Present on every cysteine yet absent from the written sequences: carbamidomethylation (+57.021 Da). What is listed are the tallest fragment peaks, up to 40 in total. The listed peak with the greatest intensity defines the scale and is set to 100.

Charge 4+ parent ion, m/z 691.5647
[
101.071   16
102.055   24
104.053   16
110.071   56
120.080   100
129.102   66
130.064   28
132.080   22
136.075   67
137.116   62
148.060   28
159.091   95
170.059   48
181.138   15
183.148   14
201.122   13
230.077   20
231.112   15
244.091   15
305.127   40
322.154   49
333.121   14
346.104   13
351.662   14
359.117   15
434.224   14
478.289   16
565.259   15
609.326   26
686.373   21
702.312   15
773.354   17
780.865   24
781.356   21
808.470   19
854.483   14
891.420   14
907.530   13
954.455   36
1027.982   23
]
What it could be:
1. WYDNEFGYSNRVVDLMAHMASKE via the M+1 peak | 0.90
Modified residues: none; Calculated monoisotopic mass: 2761.2265 Da; Share of listed intensity explained: 56%; Cleavages seen: 7 of 22; From protein: Glyceraldehyde-3-phosphate dehydrogenase (GAPDH, P04406); Taxon: Homo sapiens; Measured neutral mass: 2762.230 Da (M+1 peak); Residues whose order the peaks leave open: W1-E5, G7-M16, A20-K22
Ions assigned:
mz,ion
120.080,immonium F
159.091,immonium W
136.075,immonium Y
110.071,immonium H
322.154,a2
954.455,y17^2
148.060,y1
130.064,y2-NH3^2
102.055,immonium E
1027.982,y18^2
230.077,internal DN
773.354,y7
104.053,immonium M
565.259,y5
702.312,y6
244.091,internal NE
359.117,internal DNE
434.224,y4
351.662,y6^2

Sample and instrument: Sample origin: Homo sapiens. The technique used to fragment the peptides was HCD.